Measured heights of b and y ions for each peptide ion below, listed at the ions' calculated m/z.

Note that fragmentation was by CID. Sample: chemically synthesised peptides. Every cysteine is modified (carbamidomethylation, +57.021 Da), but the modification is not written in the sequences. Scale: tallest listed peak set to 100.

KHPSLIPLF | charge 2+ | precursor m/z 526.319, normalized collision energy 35
    166.086:6% (y1)
    266.161:7% (b2)
    279.170:4% (y2)
    376.223:69% (y3)
    387.237:14% (b7 2+)
    443.779:55% (b8 2+)
    462.271:2% (y8 2+)
    489.307:9% (y4)
    563.330:7% (b5)
    602.391:1% (y5)
    676.414:100% (b6)
    773.467:2% (b7)
    786.476:21% (y7)
    886.551:15% (b8)

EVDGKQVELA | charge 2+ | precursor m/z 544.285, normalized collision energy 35
    203.139:19% (y2)
    229.118:9% (b2)
    332.182:9% (y3)
    344.145:4% (b3)
    378.698:2% (b7 2+)
    430.230:12% (y8 2+)
    431.250:3% (y4)
    443.219:8% (b8 2+)
    479.764:2% (y9 2+)
    499.761:100% (b9 2+)
    529.262:2% (b5)
    559.309:2% (y5)
    657.320:4% (b6)
    687.404:3% (y6)
    744.425:3% (y7)
    756.389:7% (b7)
    859.452:19% (y8)
    885.431:16% (b8)

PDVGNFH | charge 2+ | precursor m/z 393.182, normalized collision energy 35
    156.077:26% (y1)
    213.087:79% (b2)
    287.143:2% (y5 2+)
    303.145:16% (y2)
    312.155:32% (b3)
    344.656:8% (y6 2+)
    369.177:6% (b4)
    417.188:7% (y3)
    474.210:69% (y4)
    483.220:5% (b5)
    573.278:100% (y5)
    630.288:15% (b6)
    688.305:50% (y6)

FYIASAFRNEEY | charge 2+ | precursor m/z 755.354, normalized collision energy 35
    311.124:15% (y2)
    424.223:11% (b3)
    440.166:2% (y3)
    464.712:34% (y7 2+)
    495.260:7% (b4)
    543.746:2% (y9 2+)
    554.209:5% (y4)
    582.292:6% (b5)
    600.296:15% (b10 2+)
    653.329:10% (b6)
    664.817:100% (b11 2+)
    681.820:2% (y11 2+)
    710.310:17% (y5)
    800.398:5% (b7)
    857.379:27% (y6)
    928.416:12% (y7)
    956.499:15% (b8)
    1015.448:25% (y8)
    1070.542:6% (b9)
    1086.485:25% (y9)
    1199.569:29% (y10)
    1328.627:8% (b11)

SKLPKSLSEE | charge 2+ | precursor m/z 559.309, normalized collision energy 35
    216.134:23% (b2)
    277.103:1% (y2)
    329.218:26% (b3)
    346.677:7% (y6 2+)
    364.135:3% (y3)
    421.261:2% (b8 2+)
    426.271:8% (b4)
    451.745:3% (y8 2+)
    477.219:4% (y4)
    485.782:11% (b9 2+)
    515.793:20% (y9 2+)
    554.366:8% (b5)
    641.398:2% (b6)
    692.346:4% (y6)
    754.482:7% (b7)
    789.399:100% (y7)
    841.514:4% (b8)
    902.483:42% (y8)
    970.557:7% (b9)

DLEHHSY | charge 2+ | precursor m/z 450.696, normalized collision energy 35
    182.081:46% (y1)
    229.118:46% (b2)
    269.113:47% (y2)
    272.119:1% (y4 2+)
    316.643:8% (b5 2+)
    336.640:18% (y5 2+)
    358.161:13% (b3)
    360.159:88% (b6 2+)
    393.182:100% (y6 2+)
    406.172:31% (y3)
    495.220:10% (b4)
    543.231:49% (y4)
    632.279:58% (b5)
    672.274:72% (y5)
    719.311:38% (b6)

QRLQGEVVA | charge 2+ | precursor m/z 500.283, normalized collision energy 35
    189.123:10% (y2)
    285.167:1% (b2)
    288.192:3% (y3)
    398.251:8% (b3)
    406.225:37% (b7 2+)
    455.759:100% (b8 2+)
    474.256:3% (y5)
    526.310:5% (b4)
    712.374:8% (b6)
    715.398:1% (y7)
    811.442:31% (b7)

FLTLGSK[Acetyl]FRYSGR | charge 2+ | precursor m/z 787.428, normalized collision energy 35
    232.140:4% (y2)
    261.160:35% (b2)
    319.172:31% (y3)
    362.207:65% (b3)
    393.206:2% (y6 2+)
    395.229:3% (b7 2+)
    468.763:5% (b8 2+)
    475.292:10% (b4)
    478.259:14% (y7 2+)
    482.236:100% (y4)
    521.775:18% (y8 2+)
    532.313:17% (b5)
    546.814:9% (b9 2+)
    550.286:33% (y9 2+)
    606.828:55% (y10 2+)
    619.345:7% (b6)
    628.345:7% (b10 2+)
    638.337:15% (y5)
    657.352:88% (y11 2+)
    671.861:6% (b11 2+)
    700.372:7% (b12 2+)
    713.894:36% (y12 2+)
    789.451:3% (b7)
    936.519:4% (b8)
    955.511:8% (y7)
    1042.543:12% (y8)
    1092.620:83% (b9)
    1099.564:38% (y9)
    1212.648:11% (y10)
    1255.683:26% (b10)
    1313.696:13% (y11)
    1342.715:17% (b11)
    1399.737:94% (b12)
    1426.780:4% (y12)

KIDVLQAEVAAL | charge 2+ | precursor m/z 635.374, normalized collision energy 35
    203.139:7% (y2)
    242.186:3% (b2)
    274.176:5% (y3)
    357.213:2% (b3)
    373.245:4% (y4)
    449.256:1% (b8 2+)
    456.282:17% (b4)
    498.790:14% (b9 2+)
    502.287:5% (y5)
    534.308:37% (b10 2+)
    569.366:100% (b5)
    573.324:9% (y6)
    697.424:17% (b6)
    701.383:10% (y7)
    768.461:11% (b7)
    814.467:9% (y8)
    897.504:16% (b8)
    913.535:2% (y9)
    996.572:22% (b9)
    1028.562:1% (y10)
    1067.609:29% (b10)
    1138.647:8% (b11)